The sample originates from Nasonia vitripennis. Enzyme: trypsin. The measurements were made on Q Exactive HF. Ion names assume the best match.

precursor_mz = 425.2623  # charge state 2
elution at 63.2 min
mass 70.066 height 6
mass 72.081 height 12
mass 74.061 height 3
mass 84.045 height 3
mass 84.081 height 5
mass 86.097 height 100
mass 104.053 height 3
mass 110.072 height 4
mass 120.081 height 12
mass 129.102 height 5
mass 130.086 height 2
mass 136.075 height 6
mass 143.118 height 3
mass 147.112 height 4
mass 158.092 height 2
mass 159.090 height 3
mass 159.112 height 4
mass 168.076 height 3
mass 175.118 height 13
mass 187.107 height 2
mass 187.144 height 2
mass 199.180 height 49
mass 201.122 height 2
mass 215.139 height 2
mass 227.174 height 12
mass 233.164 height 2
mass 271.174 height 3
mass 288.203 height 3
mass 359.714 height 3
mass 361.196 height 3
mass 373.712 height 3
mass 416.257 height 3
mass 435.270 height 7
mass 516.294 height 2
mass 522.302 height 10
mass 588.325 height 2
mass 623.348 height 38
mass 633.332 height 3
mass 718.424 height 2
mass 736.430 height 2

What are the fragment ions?
175.118 y_1 +R, 288.203 y_2 +L, 435.270 y_3 +F, 522.302 y_4 +S, 623.348 y_5 +T, 736.430 y_6 +L, 227.174 b_2 +LL, 158.092 y_1-NH3, 271.174 y_2-NH3, 718.424 y_6-H2O, 359.714 y_6-H2O^2, 199.180 a_2, 416.257 precursor-H2O^2, 187.144 int LT-CO, 215.139 int LT, 74.061 imm(T), 86.097 imm(L/I), 120.081 imm(F)

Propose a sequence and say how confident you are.
LLTSFLR (confidence 99%)

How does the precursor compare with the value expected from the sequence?
Calculated m/z: 425.2633; error: -2.3 ppm.

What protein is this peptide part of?
Dynein heavy chain, cytoplasmic (A0A7M7QMQ3), residues 4260 to 4266 (other genes whose proteins hold it: 5).

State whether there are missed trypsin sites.
Zero missed sites.